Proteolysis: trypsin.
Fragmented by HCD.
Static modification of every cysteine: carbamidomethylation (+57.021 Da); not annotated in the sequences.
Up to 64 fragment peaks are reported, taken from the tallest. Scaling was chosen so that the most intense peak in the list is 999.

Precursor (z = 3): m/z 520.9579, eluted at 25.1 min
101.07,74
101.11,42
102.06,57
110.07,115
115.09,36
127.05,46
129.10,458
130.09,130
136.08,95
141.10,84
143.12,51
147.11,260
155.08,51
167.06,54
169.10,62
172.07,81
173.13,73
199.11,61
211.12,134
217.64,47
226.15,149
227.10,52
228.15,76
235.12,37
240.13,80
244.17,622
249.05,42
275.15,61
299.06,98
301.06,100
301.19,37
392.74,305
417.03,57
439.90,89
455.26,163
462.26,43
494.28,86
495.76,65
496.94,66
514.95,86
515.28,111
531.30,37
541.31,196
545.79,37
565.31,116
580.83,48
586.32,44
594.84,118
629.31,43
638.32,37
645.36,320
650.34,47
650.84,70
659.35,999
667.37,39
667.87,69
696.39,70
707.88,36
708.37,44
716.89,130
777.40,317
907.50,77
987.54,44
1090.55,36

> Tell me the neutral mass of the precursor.
Take the m/z, subtract 1.00728, multiply what remains by 3, and you get 1559.852 Da.

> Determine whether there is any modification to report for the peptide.
No, there is none to report.

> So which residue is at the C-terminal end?
The residue is lysine (K).

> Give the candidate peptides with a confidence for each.
ARPHSIDGRVVEPK (very strong, 99%)

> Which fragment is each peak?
{"immonium K": 101.11, "immonium E": 102.06, "immonium H": 110.07, "y1-H2O": 129.10, "y1-NH3": 130.09, "y1": 147.11, "internal-EP-CO": 199.11, "b2-NH3": 211.12, "y2-H2O": 226.15, "internal-EP": 227.10, "b2": 228.15, "internal-PH": 235.12, "y2": 244.17, "b5^2": 275.15, "y7^2": 392.74, "b4": 462.26, "b9^2": 495.76, "p-H2O^3": 514.95, "p-NH3^3": 515.28, "y10-H2O^2": 541.31, "b11-NH3^2": 586.32, "b11^2": 594.84, "b12-H2O^2": 650.34, "b12-NH3^2": 650.84, "b12^2": 659.35, "y12^2": 667.37, "b13^2": 707.88, "b13^2 M+1": 708.37, "b7": 777.40}

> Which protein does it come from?
Heterogeneous nuclear ribonucleoproteins A2/B1 (HNRNPA2B1, P22626), residues 81 to 94.

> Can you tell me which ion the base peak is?
At m/z 659.35 the ion is b12^2, which denotes the first 12 residues (ARPHSIDGRVVE), charge 2+.

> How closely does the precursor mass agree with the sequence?
From the calculated m/z, 520.9584, an error of -0.9 ppm follows.